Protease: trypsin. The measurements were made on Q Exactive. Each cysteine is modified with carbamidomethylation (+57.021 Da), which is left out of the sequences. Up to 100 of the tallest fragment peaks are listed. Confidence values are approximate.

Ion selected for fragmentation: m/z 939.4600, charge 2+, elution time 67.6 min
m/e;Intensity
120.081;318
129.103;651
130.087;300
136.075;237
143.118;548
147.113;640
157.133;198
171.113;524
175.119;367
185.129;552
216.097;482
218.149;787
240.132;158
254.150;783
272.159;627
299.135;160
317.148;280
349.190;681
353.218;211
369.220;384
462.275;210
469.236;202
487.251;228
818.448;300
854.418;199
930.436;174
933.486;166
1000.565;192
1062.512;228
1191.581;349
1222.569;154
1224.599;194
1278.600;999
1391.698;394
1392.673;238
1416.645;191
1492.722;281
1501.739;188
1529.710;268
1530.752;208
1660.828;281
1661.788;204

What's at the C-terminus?
K, lysine.

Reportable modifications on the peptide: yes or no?
No, nothing to report.

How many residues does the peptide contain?
17 residues.

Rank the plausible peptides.
GITNTLSEEDREALMAK [99%]

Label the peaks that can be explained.
mz,ion
147.11,y(1)
218.15,y(2)
349.19,y(3)
462.28,y(4)
818.45,y(7)
933.49,y(8)
1062.51,y(9)
1191.58,y(10)
1278.60,y(11)
1391.70,y(12)
1492.72,y(13)
854.42,y(15)²⁺
171.11,b(2)
272.16,b(3)
487.25,b(5)
1416.65,b(13)
129.10,y(1)-H2O
130.09,y(1)-NH3
254.15,b(3)-H2O
469.24,b(5)-H2O
143.12,a(2)
157.13,internal AL-CO
185.13,internal AL
216.10,internal TN
299.14,internal TNT-H2O
317.15,internal TNT

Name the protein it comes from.
Bifunctional glutamate/proline--tRNA ligase (Eprs1, A0A8I6GJ92), residues 1317 to 1333; it is shared, with other genes numbering 1.